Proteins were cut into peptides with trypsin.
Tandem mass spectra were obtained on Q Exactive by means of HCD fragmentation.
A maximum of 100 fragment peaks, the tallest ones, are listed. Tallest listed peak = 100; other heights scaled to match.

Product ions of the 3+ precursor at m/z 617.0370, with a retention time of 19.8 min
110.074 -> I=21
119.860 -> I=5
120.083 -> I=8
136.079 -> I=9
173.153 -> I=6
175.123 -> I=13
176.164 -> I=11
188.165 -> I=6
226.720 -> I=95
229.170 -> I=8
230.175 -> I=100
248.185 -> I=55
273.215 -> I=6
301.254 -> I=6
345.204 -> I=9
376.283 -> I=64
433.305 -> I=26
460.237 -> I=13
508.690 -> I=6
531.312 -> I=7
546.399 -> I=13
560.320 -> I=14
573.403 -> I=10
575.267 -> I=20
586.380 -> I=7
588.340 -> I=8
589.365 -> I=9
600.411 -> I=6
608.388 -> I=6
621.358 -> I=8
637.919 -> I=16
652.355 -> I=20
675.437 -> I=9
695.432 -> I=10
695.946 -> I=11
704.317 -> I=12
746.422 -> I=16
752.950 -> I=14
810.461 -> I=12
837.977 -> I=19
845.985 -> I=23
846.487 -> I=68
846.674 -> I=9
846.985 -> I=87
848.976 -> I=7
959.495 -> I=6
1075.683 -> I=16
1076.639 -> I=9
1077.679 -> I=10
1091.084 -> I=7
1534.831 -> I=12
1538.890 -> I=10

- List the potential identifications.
  [TMT6plex]-DDDELK[TMT6plex]EIGK[TMT6plex] - 99%

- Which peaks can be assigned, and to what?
  230.175 [intact tag] | 345.204 [b1] | 376.283 [y1] | 433.305 [y2] | 460.237 [b2] | 546.399 [y3] | 573.403 [y6++] | 575.267 [b3] | 600.411 [int. ELK[TMT6plex]] | 637.919 [y7++] | 652.355 [b7++] | 675.437 [y4] | 695.432 [y8++] | 704.317 [b4] | 752.950 [y9++]

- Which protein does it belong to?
  Carboxyvinyl-carboxyphosphonate phosphorylmutase, chloroplastic (At1g77060, O49290), residues 230 to 239.

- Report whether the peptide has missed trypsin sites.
  The missed-cleavage count is 1, with no cut after K6.

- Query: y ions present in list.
  y1, y2, y3, y4, y6, y7, y8 and y9.